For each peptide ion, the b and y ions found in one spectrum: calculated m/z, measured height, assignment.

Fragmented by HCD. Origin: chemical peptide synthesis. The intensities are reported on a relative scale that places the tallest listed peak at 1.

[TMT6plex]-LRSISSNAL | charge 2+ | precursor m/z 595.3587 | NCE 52
132.1019,1.000 (y1);
203.1390,0.268 (y2);
343.2543,0.829 (b1);
350.2394,0.073 (b4++);
393.7554,0.098 (b5++);
437.2714,0.219 (b6++);
494.2929,0.219 (b7++);
499.3554,0.244 (b2);
586.3874,0.195 (b3);
699.4715,0.098 (b4);
786.5035,0.122 (b5);
873.5355,0.171 (b6);
987.5784,0.098 (b7)

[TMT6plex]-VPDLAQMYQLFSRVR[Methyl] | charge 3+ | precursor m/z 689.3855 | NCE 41
189.1346,0.690 (y1);
222.6557,0.040 (y3++);
288.2030,0.100 (y2);
329.2386,1.000 (b1);
339.7059,0.040 (y5++);
396.2480,0.060 (y6++);
426.2914,0.030 (b2);
444.3041,0.020 (y3);
460.2773,0.050 (y7++);
531.3362,0.060 (y4);
541.3184,0.920 (b3);
541.8089,0.040 (y8++);
607.3292,0.080 (y9++);
654.4024,0.660 (b4);
671.3585,0.060 (y10++);
678.4045,0.120 (y5);
706.8770,0.070 (y11++);
725.4395,0.510 (b5);
763.4190,0.390 (y12++);
791.4886,0.070 (y6);
820.9325,0.040 (y13++);
853.4981,0.440 (b6);
869.4589,0.500 (y14++);
889.9767,0.020 (b13++);
919.5472,0.080 (y7);
984.5386,0.140 (b7);
1082.6106,0.060 (y8);
1147.6019,0.040 (b8);
1213.6510,0.040 (y9)

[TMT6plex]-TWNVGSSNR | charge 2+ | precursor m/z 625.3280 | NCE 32
175.1190,0.980 (y1);
289.1619,0.110 (y2);
331.2179,0.680 (b1);
376.1939,0.070 (y3);
463.2259,0.080 (y4);
517.2972,0.270 (b2);
520.2474,0.410 (y5);
619.3158,0.240 (y6);
631.3401,1.000 (b3)

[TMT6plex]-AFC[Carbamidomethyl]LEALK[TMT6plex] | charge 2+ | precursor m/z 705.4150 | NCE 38
301.2073,0.990 (b1);
376.2757,1.000 (y1);
448.2757,0.530 (b2);
489.3598,0.500 (y2);
560.3969,0.730 (y3);
608.3064,0.710 (b3);
689.4395,0.490 (y4);
721.3904,0.330 (b4);
802.5236,0.330 (y5);
850.4330,0.880 (b5);
921.4702,0.670 (b6);
962.5542,0.320 (y6);
1034.5542,0.300 (b7);
1109.6227,0.330 (y7)

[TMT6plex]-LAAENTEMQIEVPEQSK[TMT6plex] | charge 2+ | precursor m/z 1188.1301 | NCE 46
343.2543,1.000 (b1);
376.2757,0.250 (y1);
414.2914,0.910 (b2);
463.3078,0.200 (y2);
485.3285,0.470 (b3);
591.3663,0.100 (y3);
614.3711,0.390 (b4);
720.4089,0.030 (y4);
728.4140,0.270 (b5);
817.4617,0.170 (y5);
829.4617,0.130 (b6);
916.5301,0.030 (y6);
958.5043,0.200 (b7);
1089.5448,0.070 (b8);
1217.6034,0.030 (b9)

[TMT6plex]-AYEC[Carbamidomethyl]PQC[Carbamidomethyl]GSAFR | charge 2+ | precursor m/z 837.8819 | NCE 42
175.1190,0.710 (y1);
301.2073,1.000 (b1);
322.1874,0.110 (y2);
393.2245,0.110 (y3);
464.2707,0.460 (b2);
480.2565,0.080 (y4);
537.2780,0.170 (y5);
593.3132,0.700 (b3);
697.3086,0.100 (y6);
753.3439,0.670 (b4);
825.3672,0.040 (y7);
850.3967,0.020 (b5);
922.4200,0.280 (y8);
978.4553,0.110 (b6);
1082.4506,0.220 (y9);
1138.4858,0.020 (b7);
1211.4932,0.070 (y10);
1282.5394,0.020 (b9);
1374.5565,0.090 (y11)

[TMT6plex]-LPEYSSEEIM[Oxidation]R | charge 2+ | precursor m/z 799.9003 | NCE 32
175.1190,0.125 (y1);
343.2543,1.000 (b1);
435.2384,0.031 (y3);
440.3070,0.010 (b2);
564.2810,0.021 (y4);
569.3496,0.083 (b3);
628.7768,0.021 (y10++);
732.4130,0.052 (b4);
819.4450,0.042 (b5);
867.3876,0.021 (y7);
906.4770,0.031 (b6);
1030.4509,0.042 (y8);
1035.5197,0.094 (b7);
1159.4935,0.010 (y9);
1164.5623,0.167 (b8);
1256.5464,0.312 (y10);
1277.6462,0.052 (b9);
1424.6816,0.031 (b10)